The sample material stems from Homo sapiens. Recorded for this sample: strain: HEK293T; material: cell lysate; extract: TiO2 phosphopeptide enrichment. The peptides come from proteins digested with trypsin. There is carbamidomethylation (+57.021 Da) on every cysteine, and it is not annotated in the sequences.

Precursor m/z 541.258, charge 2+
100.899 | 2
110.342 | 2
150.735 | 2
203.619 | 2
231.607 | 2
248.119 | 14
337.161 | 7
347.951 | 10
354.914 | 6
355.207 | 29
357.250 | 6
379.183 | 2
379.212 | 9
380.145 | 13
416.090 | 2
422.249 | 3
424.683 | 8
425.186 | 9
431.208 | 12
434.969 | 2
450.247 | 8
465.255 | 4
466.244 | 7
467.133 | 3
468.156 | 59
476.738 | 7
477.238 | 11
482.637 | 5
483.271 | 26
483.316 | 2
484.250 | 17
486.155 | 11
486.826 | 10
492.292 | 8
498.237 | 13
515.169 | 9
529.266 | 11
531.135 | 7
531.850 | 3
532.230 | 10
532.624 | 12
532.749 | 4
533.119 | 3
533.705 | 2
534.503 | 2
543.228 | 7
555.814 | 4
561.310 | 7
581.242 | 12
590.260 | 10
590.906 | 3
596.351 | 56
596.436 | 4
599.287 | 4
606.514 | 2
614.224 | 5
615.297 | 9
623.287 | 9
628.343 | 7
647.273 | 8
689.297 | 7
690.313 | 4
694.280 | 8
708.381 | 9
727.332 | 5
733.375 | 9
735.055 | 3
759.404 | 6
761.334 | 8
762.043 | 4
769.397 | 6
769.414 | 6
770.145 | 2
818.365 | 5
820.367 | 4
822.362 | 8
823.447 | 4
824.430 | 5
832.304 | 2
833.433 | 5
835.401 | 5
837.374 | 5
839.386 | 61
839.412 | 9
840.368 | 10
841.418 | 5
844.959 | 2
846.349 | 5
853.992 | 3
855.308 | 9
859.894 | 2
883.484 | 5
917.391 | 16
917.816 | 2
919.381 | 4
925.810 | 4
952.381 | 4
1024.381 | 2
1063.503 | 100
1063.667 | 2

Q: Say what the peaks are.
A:
355.207 y3
483.271 y4
596.351 y5
839.386 y6
476.738 y7++
486.155 b3
465.255 y4-H2O
466.244 y4-NH3
822.362 y6-NH3
468.156 b3-H2O
581.242 b4-H2O
846.349 b6-H2O
917.391 b7-H2O
532.749 precursor-NH3++
337.161 int QHA
379.212 int IQH
450.247 int IQHA

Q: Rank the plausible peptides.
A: ELY(+79.97)IQHAK
Confidence in the match: secure

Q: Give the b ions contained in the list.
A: b3.